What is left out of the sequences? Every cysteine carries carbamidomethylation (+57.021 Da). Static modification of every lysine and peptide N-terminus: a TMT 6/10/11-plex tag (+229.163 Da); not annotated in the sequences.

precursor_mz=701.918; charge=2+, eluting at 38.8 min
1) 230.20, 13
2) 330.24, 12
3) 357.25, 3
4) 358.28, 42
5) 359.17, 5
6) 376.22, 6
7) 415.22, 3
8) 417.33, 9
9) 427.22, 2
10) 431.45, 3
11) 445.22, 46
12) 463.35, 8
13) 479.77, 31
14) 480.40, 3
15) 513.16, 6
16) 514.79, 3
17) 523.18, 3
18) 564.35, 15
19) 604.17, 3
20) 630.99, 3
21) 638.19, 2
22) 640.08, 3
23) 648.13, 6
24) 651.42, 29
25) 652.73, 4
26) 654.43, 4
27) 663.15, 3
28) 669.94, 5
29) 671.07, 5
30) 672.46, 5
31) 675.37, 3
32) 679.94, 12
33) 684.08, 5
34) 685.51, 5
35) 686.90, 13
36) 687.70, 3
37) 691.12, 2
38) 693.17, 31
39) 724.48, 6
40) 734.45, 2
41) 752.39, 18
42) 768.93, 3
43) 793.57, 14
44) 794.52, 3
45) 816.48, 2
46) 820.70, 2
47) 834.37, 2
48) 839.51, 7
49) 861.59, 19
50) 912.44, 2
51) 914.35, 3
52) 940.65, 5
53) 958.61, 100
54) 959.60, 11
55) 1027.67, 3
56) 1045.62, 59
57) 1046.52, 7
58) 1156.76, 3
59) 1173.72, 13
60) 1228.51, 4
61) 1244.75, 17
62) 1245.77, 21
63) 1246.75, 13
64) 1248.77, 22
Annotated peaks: 330.24 (a1); 358.28 (b1); 359.17 (b1 iso1); 376.22 (y1); 417.33 (a2); 427.22 (b2-H2O); 431.45 (y6++); 445.22 (b2); 463.35 (y2); 479.77 (y7++); 564.35 (y3); 651.42 (y4); 693.17 (prec-H2O++); 724.48 (a5); 734.45 (b5-H2O); 752.39 (b5); 839.51 (b6); 861.59 (y6); 958.61 (y7); 959.60 (y7 iso1); 1045.62 (y8); 1046.52 (y8 iso1)
ID: QSPPISTSK
Confidence: 99%
Mods: only the fixed ones | Share of listed intensity explained: 65% | Bonds covered: 7 of 8 | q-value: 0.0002 | Observed mass: 1401.821 Da | Order taken from the database: P4-I5

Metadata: The sample derives from Homo sapiens. Conditions of this sample: fraction: 2. Digestion of the proteins employed trypsin. The spectra come from Orbitrap Fusion Lumos, and fragmentation was by CID. Low-resolution MS/MS; allow 0.5 m/z on fragment masses.